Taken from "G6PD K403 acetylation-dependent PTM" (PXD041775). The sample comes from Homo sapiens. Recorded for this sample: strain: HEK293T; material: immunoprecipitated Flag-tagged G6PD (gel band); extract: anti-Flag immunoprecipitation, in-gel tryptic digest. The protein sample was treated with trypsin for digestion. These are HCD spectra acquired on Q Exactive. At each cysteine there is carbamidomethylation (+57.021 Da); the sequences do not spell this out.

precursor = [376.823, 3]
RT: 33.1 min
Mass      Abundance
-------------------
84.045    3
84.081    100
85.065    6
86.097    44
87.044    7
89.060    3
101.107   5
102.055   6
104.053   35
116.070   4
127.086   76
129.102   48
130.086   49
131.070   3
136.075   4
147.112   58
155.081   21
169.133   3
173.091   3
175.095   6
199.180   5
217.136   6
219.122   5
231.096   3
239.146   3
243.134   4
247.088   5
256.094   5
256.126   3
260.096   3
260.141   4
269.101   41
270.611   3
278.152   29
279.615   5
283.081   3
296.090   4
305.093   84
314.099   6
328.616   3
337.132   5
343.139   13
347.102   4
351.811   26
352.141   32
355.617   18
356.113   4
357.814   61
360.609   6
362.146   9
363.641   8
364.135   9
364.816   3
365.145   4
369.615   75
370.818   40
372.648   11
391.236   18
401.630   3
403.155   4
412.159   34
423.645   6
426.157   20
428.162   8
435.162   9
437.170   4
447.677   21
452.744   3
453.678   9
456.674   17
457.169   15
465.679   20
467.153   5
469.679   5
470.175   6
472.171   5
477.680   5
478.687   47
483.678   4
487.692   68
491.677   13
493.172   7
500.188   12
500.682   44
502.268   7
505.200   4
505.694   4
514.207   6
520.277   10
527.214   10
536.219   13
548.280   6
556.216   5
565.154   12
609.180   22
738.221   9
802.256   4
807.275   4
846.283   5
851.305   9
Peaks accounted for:
84.045: imm(E-18)
84.081: imm(K-17)
86.097: imm(L/I)
101.107: imm(K)
102.055: imm(E)
104.053: imm(M)
127.086: a2
129.102: y1-18
130.086: y1-17
147.112: y1
155.081: b2
256.126: b3
260.141: y2-18
278.152: y2
328.616: y5-17^2
337.132: y5^2
357.814: y9^3
363.641: y6-18^2
364.135: y6-17^2
370.818: prec-18^3
372.648: y6^2
391.236: y3
428.162: y7-18^2
437.170: y7^2
478.687: y8-18^2
487.692: y8^2
502.268: y4-18
520.277: y4
527.214: y9-18^2
536.219: y9^2
609.180: b6
738.221: b7
851.305: b8
ID: GPTEADELMK with a calcium ion in place of two protons (+37.947 Da); the site is not settled
Chance of being right: 0.90
Could also be: none found
Protein: Glucose-6-phosphate 1-dehydrogenase (G6PD, P11413)
Position in protein: 488-497
Protein's organism: Homo sapiens